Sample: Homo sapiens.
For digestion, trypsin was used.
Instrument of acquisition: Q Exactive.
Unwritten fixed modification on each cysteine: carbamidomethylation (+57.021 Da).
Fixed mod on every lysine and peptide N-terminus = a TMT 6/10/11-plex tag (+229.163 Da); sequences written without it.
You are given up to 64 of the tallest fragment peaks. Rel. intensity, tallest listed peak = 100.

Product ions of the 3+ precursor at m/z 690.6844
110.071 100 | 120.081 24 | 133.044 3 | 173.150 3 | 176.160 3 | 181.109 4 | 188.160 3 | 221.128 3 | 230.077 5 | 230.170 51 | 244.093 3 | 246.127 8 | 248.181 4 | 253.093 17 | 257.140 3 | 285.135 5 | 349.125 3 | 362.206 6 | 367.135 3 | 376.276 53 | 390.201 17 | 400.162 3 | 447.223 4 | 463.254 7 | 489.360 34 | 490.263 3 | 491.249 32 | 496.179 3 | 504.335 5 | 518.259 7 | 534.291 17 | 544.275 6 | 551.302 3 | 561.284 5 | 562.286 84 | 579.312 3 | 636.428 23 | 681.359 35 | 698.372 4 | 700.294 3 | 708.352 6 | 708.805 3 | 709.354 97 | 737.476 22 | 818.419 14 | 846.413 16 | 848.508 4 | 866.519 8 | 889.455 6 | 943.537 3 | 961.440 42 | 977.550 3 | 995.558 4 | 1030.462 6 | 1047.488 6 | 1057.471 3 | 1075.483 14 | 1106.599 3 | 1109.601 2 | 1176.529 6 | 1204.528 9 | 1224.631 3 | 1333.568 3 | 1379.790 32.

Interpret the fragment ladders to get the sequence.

The 3+ precursor ion, m/z 690.6844, has neutral mass 2069.031 Da.

In the y series, reading runs from the C-terminus and begins at water plus a proton (19.018):
y1 376.276: +357.258 = K(+229.16)
y2 489.360: +113.084 = L/I
y3 636.428: +147.068 = F
y4 737.476: +101.048 = T
y5 866.519: +129.043 = E
y6 995.558: +129.039 = E
y7 1109.601: +114.043 = N
y8 1224.631: +115.030 = D
Gap from the last y ion to MH+: 845.41 = unidentified residues

From the N-terminus, the b series, with one proton (1.007) as its origin:
b1 390.201: +389.194 = C(+57.02) with the terminal +229.16
b2 491.249: +101.048 = T
b3 562.286: +71.037 = A
b4 709.354: +147.068 = F
b5 846.413: +137.059 = H
b6 961.440: +115.027 = D
b7 1075.483: +114.043 = N
b8 1204.528: +129.045 = E
b9 1333.568: +129.040 = E

We match the spectrum to CTAFHDNEETFLK, calculated mass 2069.029 Da. The mass differences alone cannot distinguish L from I.

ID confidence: near certain
Annotated peaks:
* 376.276 = y1
* 489.360 = y2
* 636.428 = y3
* 737.476 = y4
* 866.519 = y5
* 995.558 = y6
* 1109.601 = y7
* 1224.631 = y8
* 390.201 = b1
* 491.249 = b2
* 562.286 = b3
* 709.354 = b4
* 846.413 = b5
* 961.440 = b6
* 1075.483 = b7
* 1204.528 = b8
* 1333.568 = b9
* 848.508 = y5-H2O
* 977.550 = y6-H2O
* 544.275 = b3-H2O
* 1057.471 = b7-H2O
* 708.805 = b10-H2O^2
* 362.206 = a1
* 463.254 = a2
* 534.291 = a3
* 681.359 = a4
* 818.419 = a5
* 1047.488 = a7
* 1176.529 = a8
* 230.077 = int(DN)
* 244.093 = int(NE)
* 253.093 = int(HD)
* 257.140 = int(FH-CO)
* 285.135 = int(FH)
* 367.135 = int(HDN)
* 400.162 = int(FHD)
* 496.179 = int(HDNE)
* 110.071 = immonium H
* 120.081 = immonium F
* 133.044 = immonium C(cam)
* 230.170 = cleaved tag